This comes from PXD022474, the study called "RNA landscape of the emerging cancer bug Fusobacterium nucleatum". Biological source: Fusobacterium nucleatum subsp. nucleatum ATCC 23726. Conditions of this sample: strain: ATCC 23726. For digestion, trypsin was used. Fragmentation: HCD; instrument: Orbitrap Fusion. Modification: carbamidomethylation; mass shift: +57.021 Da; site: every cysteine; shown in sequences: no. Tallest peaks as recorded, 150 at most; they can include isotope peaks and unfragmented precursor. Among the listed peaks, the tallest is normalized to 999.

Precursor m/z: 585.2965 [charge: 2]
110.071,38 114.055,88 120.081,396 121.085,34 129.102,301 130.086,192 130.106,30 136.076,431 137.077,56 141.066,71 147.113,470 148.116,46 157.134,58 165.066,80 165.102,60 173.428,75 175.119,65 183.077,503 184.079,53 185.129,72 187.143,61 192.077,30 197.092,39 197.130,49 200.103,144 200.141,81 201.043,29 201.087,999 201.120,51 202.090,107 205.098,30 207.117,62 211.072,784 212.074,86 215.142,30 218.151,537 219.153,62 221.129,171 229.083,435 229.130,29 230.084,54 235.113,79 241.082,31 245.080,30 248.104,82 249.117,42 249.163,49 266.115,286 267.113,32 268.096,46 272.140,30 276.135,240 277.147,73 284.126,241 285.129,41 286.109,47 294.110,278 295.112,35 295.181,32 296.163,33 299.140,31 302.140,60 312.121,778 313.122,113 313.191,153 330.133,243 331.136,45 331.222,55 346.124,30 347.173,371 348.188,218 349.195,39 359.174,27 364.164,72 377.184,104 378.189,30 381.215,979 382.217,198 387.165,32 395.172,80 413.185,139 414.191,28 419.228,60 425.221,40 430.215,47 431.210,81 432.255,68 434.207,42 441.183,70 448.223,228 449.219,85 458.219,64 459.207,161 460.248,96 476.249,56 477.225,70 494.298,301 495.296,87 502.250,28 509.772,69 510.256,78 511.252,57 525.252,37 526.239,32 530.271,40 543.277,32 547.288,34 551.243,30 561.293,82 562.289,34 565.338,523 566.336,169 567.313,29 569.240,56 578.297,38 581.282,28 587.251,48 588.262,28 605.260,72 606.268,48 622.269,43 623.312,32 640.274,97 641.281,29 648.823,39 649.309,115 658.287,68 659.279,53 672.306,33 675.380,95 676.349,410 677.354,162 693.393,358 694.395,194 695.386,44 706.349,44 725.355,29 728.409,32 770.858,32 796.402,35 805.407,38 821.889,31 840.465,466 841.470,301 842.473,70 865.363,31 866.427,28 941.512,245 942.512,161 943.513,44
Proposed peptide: (+26.02)-DSTFQAIYAK
Conf.: probable
Also possible: none close
Monoisotopic mass: 1168.5764 Da | Precursor error: +1.7 ppm | Cleavages seen: 8 of 9 | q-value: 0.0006 | Protein match: N-acetyl sugar amidotransferase (HMPREF0397_1941, D5RFF6) | Residues: 71-80 | Protein's organism: Fusobacterium nucleatum | Order not fixed by the main ion series: D1-S2
Matched peaks:
- 147.113: y1
- 218.151: y2
- 381.215: y3
- 494.298: y4
- 565.338: y5
- 693.393: y6
- 840.465: y7
- 941.512: y8
- 229.083: b2
- 330.133: b3
- 605.260: b5
- 129.102: y1-H2O
- 130.086: y1-NH3
- 200.141: y2-H2O
- 211.072: b2-H2O
- 312.121: b3-H2O
- 587.251: b5-H2O
- 658.287: b6-H2O
- 114.055: a1
- 201.087: a2
- 302.140: a3
- 157.134: internal-AI-CO
- 185.129: internal-AI
- 200.103: internal-QA
- 276.135: internal-FQ
- 313.191: internal-QAI
- 347.173: internal-FQA
- 359.174: internal-TFQ-H2O
- 377.184: internal-TFQ
- 419.228: internal-AIYA
- 448.223: internal-TFQA
- 476.249: internal-QAIY
- 120.081: imm. F
- 136.076: imm. Y
- 121.085: imm. F iso1
- 130.106: y1-H2O iso1
- 137.077: imm. Y iso1
- 148.116: y1 iso1
- 202.090: a2 iso1
- 212.074: b2-H2O iso1
- 219.153: y2 iso1
- 230.084: b2 iso1
- 313.122: b3-H2O iso1
- 331.136: b3 iso1
- 378.189: internal-TFQ iso1
- 382.217: y3 iso1
- 566.336: y5 iso1
- 606.268: b5 iso1
- 694.395: y6 iso1
- 841.470: y7 iso1
- 842.473: y7 iso2
- 942.512: y8 iso1
- 943.513: y8 iso2